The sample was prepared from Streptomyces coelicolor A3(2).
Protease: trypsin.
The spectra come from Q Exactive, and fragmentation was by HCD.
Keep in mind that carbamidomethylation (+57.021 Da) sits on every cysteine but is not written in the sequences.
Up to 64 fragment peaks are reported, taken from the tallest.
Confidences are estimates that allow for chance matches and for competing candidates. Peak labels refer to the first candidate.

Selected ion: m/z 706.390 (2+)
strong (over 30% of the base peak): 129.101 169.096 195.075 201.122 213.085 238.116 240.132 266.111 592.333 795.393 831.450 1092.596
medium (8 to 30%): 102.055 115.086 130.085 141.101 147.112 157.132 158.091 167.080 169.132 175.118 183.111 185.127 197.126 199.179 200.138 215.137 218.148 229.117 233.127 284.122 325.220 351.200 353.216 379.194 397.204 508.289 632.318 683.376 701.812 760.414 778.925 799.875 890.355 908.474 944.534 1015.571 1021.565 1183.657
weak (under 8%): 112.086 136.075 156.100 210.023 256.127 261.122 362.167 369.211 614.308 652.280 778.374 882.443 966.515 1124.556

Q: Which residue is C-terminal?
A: Lysine (K).

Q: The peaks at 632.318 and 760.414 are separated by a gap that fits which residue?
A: That is a gap of 128.096, so it matches lysine (K) (residue mass 128.095).

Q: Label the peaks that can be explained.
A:
  147.112 y1+ +K
  218.148 y2+ +A
  632.318 y6+
  760.414 y7+ +K
  831.450 y8+ +A
  944.534 y9+ +I
  1015.571 y10+ +A
  508.289 y10++
  1183.657 y12+ +PA
  592.333 y12++
  229.117 b2+ +EV
  397.204 b4+ +PA
  129.101 y1-H2O+
  130.085 y1-NH3+
  200.138 y2-H2O+
  614.308 y6-H2O+
  379.194 b4-H2O+
  102.055 a1+
  201.122 a2+
  369.211 a4+
  240.132 int. PAA
  353.216 int. PAAI

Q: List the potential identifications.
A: EVPAAIAKGVEEAK (0.99)

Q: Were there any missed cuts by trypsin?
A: 1, C-terminal to K8.

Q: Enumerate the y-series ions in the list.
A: y1, y2, y6, y7, y8, y9, y10 and y12.

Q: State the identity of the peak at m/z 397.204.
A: At m/z 397.204: b4+, corresponding to the first 4 residues (EVPA), charge 1+.